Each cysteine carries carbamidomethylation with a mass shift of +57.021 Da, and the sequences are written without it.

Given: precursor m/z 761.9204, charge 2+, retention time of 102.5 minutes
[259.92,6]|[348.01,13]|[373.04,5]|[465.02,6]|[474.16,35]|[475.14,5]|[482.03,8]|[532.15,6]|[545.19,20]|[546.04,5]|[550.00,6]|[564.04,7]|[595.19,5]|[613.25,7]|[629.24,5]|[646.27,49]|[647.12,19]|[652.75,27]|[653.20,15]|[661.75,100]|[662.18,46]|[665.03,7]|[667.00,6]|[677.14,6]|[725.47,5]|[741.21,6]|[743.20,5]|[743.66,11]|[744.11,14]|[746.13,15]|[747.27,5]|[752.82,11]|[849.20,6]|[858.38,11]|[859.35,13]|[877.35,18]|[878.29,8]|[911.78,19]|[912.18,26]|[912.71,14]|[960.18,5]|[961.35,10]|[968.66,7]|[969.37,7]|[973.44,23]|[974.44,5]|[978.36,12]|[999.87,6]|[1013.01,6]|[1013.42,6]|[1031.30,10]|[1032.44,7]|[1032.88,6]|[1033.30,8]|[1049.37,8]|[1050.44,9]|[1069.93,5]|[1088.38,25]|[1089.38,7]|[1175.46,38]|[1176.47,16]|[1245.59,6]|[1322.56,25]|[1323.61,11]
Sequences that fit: {"SLFSDDVLTATILK": "99%"}
PTMs: none
Molecular formula: C69H115N15O23
Theoretical neutral mass: 1521.8290 Da
Explained intensity: 66%
Residues the ladder does not order: S1-L2, V7-L8, L13-K14
Peak annotations:
y2 259.92
b3 348.01
y3 373.04
y4 474.16
y4 13C 475.14
b5-H2O 532.15
y5 545.19
y5 13C 546.04
b5 550.00
y6-NH3 629.24
y6 646.27
y12-H2O(2+) 652.75
y12(2+) 661.75
b6 665.03
b7-H2O 746.13
b7-H2O 13C 747.27
prec-H2O(2+) 752.82
a8 849.20
y8 858.38
b8-H2O 859.35
b8 877.35
b8 13C 878.29
y9 973.44
y9 13C 974.44
b9 978.36
b10-H2O 1031.30
b10-H2O 13C 1032.44
b10 1049.37
y10 1088.38
y10 13C 1089.38
y11 1175.46
y11 13C 1176.47
b12-H2O 1245.59
y12 1322.56
y12 13C 1323.61

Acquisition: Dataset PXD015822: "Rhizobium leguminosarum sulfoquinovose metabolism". Material from Rhizobium cf. leguminosarum was analysed. Sample details: material: whole cell lysate; treatment: sulfoquinovose. The proteins had been digested by trypsin. Data were collected with CID fragmentation on LTQ Orbitrap Elite. Fragment tolerance: 0.5 m/z.